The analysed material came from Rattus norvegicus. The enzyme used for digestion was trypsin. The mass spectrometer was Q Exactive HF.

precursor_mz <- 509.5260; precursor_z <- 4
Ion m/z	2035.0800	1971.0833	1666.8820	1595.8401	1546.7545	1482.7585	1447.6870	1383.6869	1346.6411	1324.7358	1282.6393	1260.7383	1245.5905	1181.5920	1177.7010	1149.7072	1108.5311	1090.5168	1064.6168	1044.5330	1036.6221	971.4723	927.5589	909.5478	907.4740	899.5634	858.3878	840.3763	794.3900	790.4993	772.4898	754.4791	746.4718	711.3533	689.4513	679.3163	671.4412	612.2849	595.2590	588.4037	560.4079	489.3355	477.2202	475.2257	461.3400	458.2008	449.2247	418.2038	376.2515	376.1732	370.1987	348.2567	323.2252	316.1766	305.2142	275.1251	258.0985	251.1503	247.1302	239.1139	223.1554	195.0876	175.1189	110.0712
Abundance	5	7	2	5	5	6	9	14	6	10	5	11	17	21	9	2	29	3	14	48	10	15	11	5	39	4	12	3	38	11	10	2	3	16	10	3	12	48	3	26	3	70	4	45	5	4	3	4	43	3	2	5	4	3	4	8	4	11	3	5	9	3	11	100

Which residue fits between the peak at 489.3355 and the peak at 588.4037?
The gap amounts to 99.0682; the matching residue is valine (V) at residue mass 99.0684.

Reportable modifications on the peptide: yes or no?
Yes, it has a TMTpro tag on the N-terminus and oxidation on M9.

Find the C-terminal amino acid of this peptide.
The residue is arginine (R).

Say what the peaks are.
y1 (175.1189), y3 (418.2038), y4 (475.2257), y5 (612.2849), y6 (711.3533), y7 (858.3878), y8 (971.4723), y9 (1108.5311), y10 (1245.5905), y11 (1346.6411), y12 (1447.6870), y13 (1546.7545), b1 (376.2515), b2 (489.3355), b3 (588.4037), b4 (689.4513), b5 (790.4993), b6 (927.5589), b7 (1064.6168), b8 (1177.7010), b9 (1324.7358), y4-NH3 (458.2008), y5-NH3 (595.2590), y7-CH4SO (794.3900), y7-H2O (840.3763), y8-CH4SO (907.4740), y9-CH4SO (1044.5330), y9-H2O (1090.5168), y10-CH4SO (1181.5920), y11-CH4SO (1282.6393), y12-CH4SO (1383.6869), y13-CH4SO (1482.7585), y14-CH4SO (1595.8401), b4-H2O (671.4412), b5-H2O (772.4898), b6-H2O (909.5478), b9-CH4SO (1260.7383), a1 (348.2567), a2 (461.3400), a3 (560.4079), a6 (899.5634), a7 (1036.6221), a8 (1149.7072), p (2035.0800), int. HG (195.0876), int. HL-CO (223.1554), int. TH (239.1139), int. HH-CO (247.1302), int. HL (251.1503), int. HH (275.1251), int. THH (376.1732), int. TTHH (477.2202), immonium H (110.0712), whole tag (305.2142)

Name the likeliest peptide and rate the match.
[+304.2071]-ALVTTHHLM[+15.9949]VHGNER, probability 99%

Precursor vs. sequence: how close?
Theory gives m/z 509.5261; the error is then -0.2 ppm.

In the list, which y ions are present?
y1, y3, y4, y5, y6, y7, y8, y9, y10, y11, y12 and y13.

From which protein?
Clathrin coat assembly protein AP180 (Snap91, Q05140), residues 78 to 92.

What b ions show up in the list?
b1, b2, b3, b4, b5, b6, b7, b8 and b9.